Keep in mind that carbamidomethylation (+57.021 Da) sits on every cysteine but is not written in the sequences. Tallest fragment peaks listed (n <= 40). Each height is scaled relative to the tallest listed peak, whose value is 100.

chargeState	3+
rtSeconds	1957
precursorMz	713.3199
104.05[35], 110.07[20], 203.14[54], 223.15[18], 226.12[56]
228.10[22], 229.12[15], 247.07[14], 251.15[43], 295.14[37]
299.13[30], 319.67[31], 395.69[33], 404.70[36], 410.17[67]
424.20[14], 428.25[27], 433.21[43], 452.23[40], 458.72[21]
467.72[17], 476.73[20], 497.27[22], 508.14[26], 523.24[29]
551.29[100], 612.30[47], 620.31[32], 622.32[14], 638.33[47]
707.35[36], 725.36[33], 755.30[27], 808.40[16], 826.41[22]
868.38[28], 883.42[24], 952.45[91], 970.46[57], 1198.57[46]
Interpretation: HLSNVSSTGSIDMVDS[+79.9663]PQLA (high)
Molecular formula: C85H141N24O36PS | Precursor error: -0.9 ppm | Cleavages seen: 11 of 19 | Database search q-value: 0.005 | Taxon: Homo sapiens | Neutral mass: 2136.938 Da | Order not shown by the fragments: H1-L2, S3-N4, I11-D12, M13-S16, P17-Q18, L19-A20
Fragment ions: 104.05 immonium M | 110.07 immonium H | 203.14 y2 | 223.15 a2 | 226.12 int(PQ) | 229.12 int(ID) | 247.07 int(DM) | 251.15 b2 | 319.67 b6++ | 404.70 b8-H2O++ | 428.25 y4 | 433.21 b9-H2O++ | 452.23 b4 | 476.73 b10-H2O++ | 497.27 y5-H3PO4 | 508.14 int(DS[+79.9663]PQ) | 551.29 b5 | 612.30 y6-H3PO4 | 620.31 b6-H2O | 638.33 b6 | 707.35 b7-H2O | 725.36 b7 | 808.40 b8-H2O | 826.41 b8 | 883.42 b9 | 952.45 b10-H2O | 970.46 b10 | 1198.57 b12

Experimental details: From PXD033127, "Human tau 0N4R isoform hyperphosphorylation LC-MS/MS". Organism of origin: Homo sapiens. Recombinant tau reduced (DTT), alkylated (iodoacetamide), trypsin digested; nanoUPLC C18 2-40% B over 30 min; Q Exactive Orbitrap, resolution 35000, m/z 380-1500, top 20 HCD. The sample: material: recombinant tau 0N4R protein; genotype: wild type tau; treatment: PKA then SAPK4 phosphorylation. Peptides were produced with trypsin as the protease. What were the spectra measured on? Q Exactive.